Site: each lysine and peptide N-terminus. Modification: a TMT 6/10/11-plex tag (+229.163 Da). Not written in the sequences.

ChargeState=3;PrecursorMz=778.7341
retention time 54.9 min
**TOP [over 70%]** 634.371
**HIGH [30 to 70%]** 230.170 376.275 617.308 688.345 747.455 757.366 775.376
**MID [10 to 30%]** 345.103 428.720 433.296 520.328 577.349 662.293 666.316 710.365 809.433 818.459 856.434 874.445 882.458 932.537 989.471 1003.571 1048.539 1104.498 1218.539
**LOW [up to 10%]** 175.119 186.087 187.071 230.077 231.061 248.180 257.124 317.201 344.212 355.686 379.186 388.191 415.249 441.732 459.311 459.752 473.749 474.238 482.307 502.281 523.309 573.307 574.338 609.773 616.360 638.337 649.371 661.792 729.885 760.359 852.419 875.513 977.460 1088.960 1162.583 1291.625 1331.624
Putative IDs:
1) NASDASVDDNLAGQLGGSGK [0.99]
Modifications: only the fixed ones
Calculated mass: 2333.1865 Da
Precursor error: -2.6 ppm
Intensity explained: 68%
Backbone bonds with an ion: 19 of 19
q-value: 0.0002
Observed mass: 2333.180 Da
Peak assignments: 634.371 (y5); 775.376 (b6); 230.170 (whole tag); 747.455 (y6); 757.366 (b6-H2O); 617.308 (b4); 376.275 (y1); 688.345 (b5); 1218.539 (b10); 1104.498 (b9); 874.445 (b7); 577.349 (y4); 433.296 (y2); 932.537 (y8); 989.471 (b8); 520.328 (y3); 1003.571 (y9); 856.434 (b7-H2O); 345.103 (internal DDN); 187.071 (internal DA); 415.249 (b2); 186.087 (internal GQ); 502.281 (b3); 1331.624 (b11); 230.077 (internal DN); 344.212 (b1); 616.360 (y5-H2O); 231.061 (internal DD); 257.124 (internal AGQ); 875.513 (y7)

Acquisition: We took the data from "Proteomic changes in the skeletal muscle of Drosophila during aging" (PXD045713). This sample is of Drosophila melanogaster origin. Conditions of this sample: run type: fraction series; strain: w1118; material: thorax (skeletal muscle), male; mixed conditions: age 1 week and 8 weeks; fraction: 5. Protease used: trypsin. Acquisition details: instrument Orbitrap Fusion, fragmentation HCD.